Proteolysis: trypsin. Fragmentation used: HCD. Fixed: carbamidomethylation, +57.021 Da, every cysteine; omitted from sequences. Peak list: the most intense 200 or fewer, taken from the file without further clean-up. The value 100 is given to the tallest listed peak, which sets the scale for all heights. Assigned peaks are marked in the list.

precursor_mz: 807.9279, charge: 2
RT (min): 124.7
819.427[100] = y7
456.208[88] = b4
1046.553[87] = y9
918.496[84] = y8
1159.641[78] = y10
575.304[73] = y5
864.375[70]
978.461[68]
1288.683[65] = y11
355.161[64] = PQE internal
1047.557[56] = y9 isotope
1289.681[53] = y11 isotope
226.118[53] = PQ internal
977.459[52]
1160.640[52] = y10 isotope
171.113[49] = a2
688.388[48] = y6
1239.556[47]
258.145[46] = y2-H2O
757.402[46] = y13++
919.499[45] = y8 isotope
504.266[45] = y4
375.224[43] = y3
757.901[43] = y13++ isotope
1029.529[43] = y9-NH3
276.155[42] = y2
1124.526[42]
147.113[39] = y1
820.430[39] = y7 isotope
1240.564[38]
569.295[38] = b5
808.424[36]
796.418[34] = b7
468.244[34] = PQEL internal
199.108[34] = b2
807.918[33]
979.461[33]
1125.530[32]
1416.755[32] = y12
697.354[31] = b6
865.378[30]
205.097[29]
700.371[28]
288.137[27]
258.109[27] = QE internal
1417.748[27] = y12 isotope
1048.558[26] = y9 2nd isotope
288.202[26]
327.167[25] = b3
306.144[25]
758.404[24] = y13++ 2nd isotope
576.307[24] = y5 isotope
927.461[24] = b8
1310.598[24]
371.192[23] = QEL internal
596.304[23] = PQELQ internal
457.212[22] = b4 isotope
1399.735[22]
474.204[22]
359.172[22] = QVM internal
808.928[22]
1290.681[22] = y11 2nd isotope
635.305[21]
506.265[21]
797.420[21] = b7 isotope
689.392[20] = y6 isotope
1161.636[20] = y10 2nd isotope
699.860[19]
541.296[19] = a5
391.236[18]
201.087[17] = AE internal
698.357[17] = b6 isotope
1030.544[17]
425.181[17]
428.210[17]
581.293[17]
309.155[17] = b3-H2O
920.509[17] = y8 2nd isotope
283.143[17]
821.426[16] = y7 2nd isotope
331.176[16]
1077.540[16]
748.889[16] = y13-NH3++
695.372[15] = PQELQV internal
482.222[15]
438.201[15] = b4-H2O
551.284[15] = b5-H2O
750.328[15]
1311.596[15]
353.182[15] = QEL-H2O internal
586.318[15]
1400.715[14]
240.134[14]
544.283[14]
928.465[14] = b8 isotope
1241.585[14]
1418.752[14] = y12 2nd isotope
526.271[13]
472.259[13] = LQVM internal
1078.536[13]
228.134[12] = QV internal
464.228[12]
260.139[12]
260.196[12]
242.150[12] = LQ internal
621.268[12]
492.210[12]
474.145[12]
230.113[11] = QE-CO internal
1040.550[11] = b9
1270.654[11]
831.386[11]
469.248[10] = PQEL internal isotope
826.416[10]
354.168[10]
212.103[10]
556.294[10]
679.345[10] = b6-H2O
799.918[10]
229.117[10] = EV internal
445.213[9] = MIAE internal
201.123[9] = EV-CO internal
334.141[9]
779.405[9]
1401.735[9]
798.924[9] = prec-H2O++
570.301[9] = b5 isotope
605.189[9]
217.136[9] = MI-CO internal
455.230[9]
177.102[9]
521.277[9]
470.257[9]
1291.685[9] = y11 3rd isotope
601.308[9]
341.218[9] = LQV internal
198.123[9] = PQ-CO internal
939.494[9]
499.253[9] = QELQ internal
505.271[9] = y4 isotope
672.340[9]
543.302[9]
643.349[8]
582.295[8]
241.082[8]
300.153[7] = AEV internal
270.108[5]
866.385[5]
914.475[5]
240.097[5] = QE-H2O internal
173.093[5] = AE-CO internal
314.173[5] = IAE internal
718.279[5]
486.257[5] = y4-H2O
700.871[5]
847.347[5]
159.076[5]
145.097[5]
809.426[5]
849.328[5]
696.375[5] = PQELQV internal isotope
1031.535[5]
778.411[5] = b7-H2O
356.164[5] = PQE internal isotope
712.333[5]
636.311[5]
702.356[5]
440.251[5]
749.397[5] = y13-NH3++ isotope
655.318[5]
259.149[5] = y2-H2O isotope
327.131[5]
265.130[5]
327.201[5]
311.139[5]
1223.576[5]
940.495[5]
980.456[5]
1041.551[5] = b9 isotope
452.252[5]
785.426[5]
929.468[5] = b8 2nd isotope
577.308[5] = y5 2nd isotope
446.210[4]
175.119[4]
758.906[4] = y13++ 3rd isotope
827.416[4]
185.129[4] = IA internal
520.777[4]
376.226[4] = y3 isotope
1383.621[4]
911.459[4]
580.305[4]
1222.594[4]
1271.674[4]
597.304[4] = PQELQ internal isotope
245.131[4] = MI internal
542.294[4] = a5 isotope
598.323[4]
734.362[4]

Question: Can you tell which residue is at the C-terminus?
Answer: Residue: lysine (K).

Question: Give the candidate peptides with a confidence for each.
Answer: TPQELQVMIAEVEK
Conf.: near certain
Probable co-eluting peptide: FYNLVFENQGDLR, charge 2, m/z 807.90; its peaks: y1 175.119, y2 288.202, b2 311.139, b3 425.181, y6 702.356, y8 978.461, y9 1077.540